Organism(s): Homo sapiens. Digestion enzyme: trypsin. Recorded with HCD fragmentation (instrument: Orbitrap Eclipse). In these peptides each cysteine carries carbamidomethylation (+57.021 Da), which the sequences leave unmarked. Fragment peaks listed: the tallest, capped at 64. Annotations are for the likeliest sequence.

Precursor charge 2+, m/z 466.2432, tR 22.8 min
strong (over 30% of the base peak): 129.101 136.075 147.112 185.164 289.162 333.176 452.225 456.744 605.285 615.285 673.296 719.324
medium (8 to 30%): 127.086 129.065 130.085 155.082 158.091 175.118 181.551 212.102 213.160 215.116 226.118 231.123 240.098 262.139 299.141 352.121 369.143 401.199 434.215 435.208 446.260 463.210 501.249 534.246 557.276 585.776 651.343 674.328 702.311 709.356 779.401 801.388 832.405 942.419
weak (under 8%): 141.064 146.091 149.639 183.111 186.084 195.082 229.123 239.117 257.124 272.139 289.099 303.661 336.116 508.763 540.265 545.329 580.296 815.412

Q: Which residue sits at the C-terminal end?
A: Arginine, written R.

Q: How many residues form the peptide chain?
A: Residue count: 8.

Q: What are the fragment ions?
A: [(175.118, "y1 +R"), (463.210, "y3 +CQ"), (534.246, "y4 +A"), (605.285, "y5 +A"), (719.324, "y6 +N"), (832.405, "y7 +L"), (213.160, "b2 +VL"), (158.091, "y1-NH3"), (702.311, "y6-NH3"), (185.164, "a2"), (257.124, "internal-NAA")]

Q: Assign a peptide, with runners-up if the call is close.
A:
* VLNAACQR 0.99

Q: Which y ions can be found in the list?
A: y1, y3, y4, y5, y6 and y7.

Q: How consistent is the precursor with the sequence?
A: Error +1.4 ppm vs. calculated m/z 466.2425.

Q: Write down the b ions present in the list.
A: b2.

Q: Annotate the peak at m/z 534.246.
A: The ion y4 accounts for m/z 534.246: the last 4 residues (ACQR), charge 1+.